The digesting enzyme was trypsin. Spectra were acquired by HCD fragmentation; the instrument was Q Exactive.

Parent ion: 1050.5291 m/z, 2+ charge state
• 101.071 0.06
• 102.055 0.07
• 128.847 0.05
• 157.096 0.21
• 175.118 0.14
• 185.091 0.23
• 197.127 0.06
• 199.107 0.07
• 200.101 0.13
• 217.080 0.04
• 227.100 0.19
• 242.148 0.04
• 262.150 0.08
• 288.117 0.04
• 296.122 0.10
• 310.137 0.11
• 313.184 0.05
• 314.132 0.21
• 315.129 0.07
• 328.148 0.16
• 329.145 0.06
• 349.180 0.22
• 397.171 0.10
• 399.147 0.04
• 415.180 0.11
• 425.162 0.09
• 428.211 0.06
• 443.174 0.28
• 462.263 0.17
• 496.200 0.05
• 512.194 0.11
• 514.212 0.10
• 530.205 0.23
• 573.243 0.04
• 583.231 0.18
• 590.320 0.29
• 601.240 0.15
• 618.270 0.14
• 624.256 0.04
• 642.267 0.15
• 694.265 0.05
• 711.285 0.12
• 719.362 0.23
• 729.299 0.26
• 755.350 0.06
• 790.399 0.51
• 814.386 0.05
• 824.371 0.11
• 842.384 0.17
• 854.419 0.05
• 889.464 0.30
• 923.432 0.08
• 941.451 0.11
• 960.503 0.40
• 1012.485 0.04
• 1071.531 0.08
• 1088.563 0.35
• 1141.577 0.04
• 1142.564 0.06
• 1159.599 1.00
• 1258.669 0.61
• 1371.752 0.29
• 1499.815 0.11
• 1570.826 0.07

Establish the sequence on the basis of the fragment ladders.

Precursor m/z 1050.5291, charge 2+, neutral mass 2099.044 Da.

From the C-terminus, the y series, with water plus one proton (19.018) as its origin:
y1 175.118: +156.100 = R
y2 262.150: +87.032 = S
y3 349.180: +87.030 = S
y4 462.263: +113.083 = L/I
y5 590.320: +128.057 = Q
y6 719.362: +129.042 = E
y7 790.399: +71.037 = A
y8 889.464: +99.065 = V
y9 960.503: +71.039 = A
y10 1088.563: +128.060 = Q
y11 1159.599: +71.036 = A
y12 1258.669: +99.070 = V
y13 1371.752: +113.083 = L/I
y14 1499.815: +128.063 = Q
Taking the last y ion from MH+ leaves 600.24 = a gap of unknown composition

Reading from the N-terminal end, the b series starts at a proton (1.007):
b2 185.091: +184.084 = a gap that fits P + S (order open)
b3 314.132: +129.041 = E
b4 415.180: +101.048 = T
b5 530.205: +115.025 = D
b6 601.240: +71.035 = A
b7 729.299: +128.059 = Q
b8 842.384: +113.085 = L/I
b9 941.451: +99.067 = V
b10 1012.485: +71.034 = A

Combined: [184.084]ETDAQLVAQAVAEQLSSR. These steps give only the mass of each gap. I and L are not distinguished.

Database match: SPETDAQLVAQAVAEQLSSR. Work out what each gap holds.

The gap of 184.084 is SP, calculated 184.085.
Peptide mass: 2099.049 Da (calculated).

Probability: 0.99
Ions assigned: y(1)+ at 175.118, y(2)+ at 262.150, y(3)+ at 349.180, y(4)+ at 462.263, y(5)+ at 590.320, y(6)+ at 719.362, y(7)+ at 790.399, y(8)+ at 889.464, y(9)+ at 960.503, y(10)+ at 1088.563, y(11)+ at 1159.599, y(12)+ at 1258.669, y(13)+ at 1371.752, y(14)+ at 1499.815, b(2)+ at 185.091, b(3)+ at 314.132, b(4)+ at 415.180, b(5)+ at 530.205, b(6)+ at 601.240, b(7)+ at 729.299, b(8)+ at 842.384, b(9)+ at 941.451, b(10)+ at 1012.485, y(10)-NH3+ at 1071.531, y(11)-H2O+ at 1141.577, y(11)-NH3+ at 1142.564, b(3)-H2O+ at 296.122, b(4)-H2O+ at 397.171, b(5)-H2O+ at 512.194, b(6)-H2O+ at 583.231, b(7)-H2O+ at 711.285, b(8)-H2O+ at 824.371, b(9)-H2O+ at 923.432, a(2)+ at 157.096, a(6)+ at 573.243, a(8)+ at 814.386, int(PE-CO) at 199.107, int(AQ) at 200.101, int(TD) at 217.080, int(PE) at 227.100, int(QL) at 242.148, int(TDA) at 288.117, int(PET-H2O) at 310.137, int(AQL) at 313.184, int(DAQ) at 315.129, int(PET) at 328.148, int(AEQ) at 329.145, int(DAQL) at 428.211, int(PETD) at 443.174, int(PETDA) at 514.212, int(PETDAQ) at 642.267, imm(Q) at 101.071, imm(E) at 102.055